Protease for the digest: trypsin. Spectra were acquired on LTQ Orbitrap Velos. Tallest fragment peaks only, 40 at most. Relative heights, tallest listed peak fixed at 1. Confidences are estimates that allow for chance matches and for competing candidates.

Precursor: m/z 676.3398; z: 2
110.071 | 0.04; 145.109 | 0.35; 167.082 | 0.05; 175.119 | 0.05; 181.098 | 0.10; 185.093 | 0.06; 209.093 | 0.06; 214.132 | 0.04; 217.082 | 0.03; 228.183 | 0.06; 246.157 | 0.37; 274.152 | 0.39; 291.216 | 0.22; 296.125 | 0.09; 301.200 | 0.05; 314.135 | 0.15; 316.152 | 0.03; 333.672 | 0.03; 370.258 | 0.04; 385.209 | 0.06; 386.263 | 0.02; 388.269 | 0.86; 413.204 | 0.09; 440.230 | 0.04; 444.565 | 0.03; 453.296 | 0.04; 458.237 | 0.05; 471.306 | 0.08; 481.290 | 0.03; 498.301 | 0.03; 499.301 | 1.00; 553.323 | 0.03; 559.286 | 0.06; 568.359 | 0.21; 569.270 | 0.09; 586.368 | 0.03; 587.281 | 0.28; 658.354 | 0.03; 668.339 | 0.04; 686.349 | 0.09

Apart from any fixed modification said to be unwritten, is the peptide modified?
Yes, list an iTRAQ 4-plex tag on the N-terminus, phosphorylation on T7 and an iTRAQ 4-plex tag on K9.

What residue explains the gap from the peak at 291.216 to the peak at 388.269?
With a residue mass of 97.053, proline (P) matches the gap of 97.053.

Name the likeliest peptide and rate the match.
(+144.10)-EPSEVPT(+79.97)PK(+144.10) (almost certain, 99%)

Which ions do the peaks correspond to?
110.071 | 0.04 ?; 145.109 | 0.35 tag ion; 167.082 | 0.05 internal PS-H2O; 175.119 | 0.05 ?; 181.098 | 0.10 ?; 185.093 | 0.06 internal PS; 209.093 | 0.06 ?; 214.132 | 0.04 ?; 217.082 | 0.03 internal SE; 228.183 | 0.06 ?; 246.157 | 0.37 a1; 274.152 | 0.39 b1; 291.216 | 0.22 y1; 296.125 | 0.09 internal PSE-H2O; 301.200 | 0.05 ?; 314.135 | 0.15 internal PSE; 316.152 | 0.03 internal SEV; 333.672 | 0.03 y4(2+); 370.258 | 0.04 y2-H2O; 385.209 | 0.06 ?; 386.263 | 0.02 ?; 388.269 | 0.86 y2; 413.204 | 0.09 internal PSEV; 440.230 | 0.04 b3-H2O; 444.565 | 0.03 ?; 453.296 | 0.04 ?; 458.237 | 0.05 b3; 471.306 | 0.08 y3-H3PO4; 481.290 | 0.03 ?; 498.301 | 0.03 ?; 499.301 | 1.00 ?; 553.323 | 0.03 ?; 559.286 | 0.06 a4; 568.359 | 0.21 y4-H3PO4; 569.270 | 0.09 b4-H2O; 586.368 | 0.03 ?; 587.281 | 0.28 b4; 658.354 | 0.03 a5; 668.339 | 0.04 b5-H2O; 686.349 | 0.09 b5

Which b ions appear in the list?
b1, b3, b4 and b5.

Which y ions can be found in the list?
y1, y2 and y4.

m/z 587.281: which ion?
The m/z 587.281 peak is b4, meaning the first 4 residues (EPSE), charge 1+.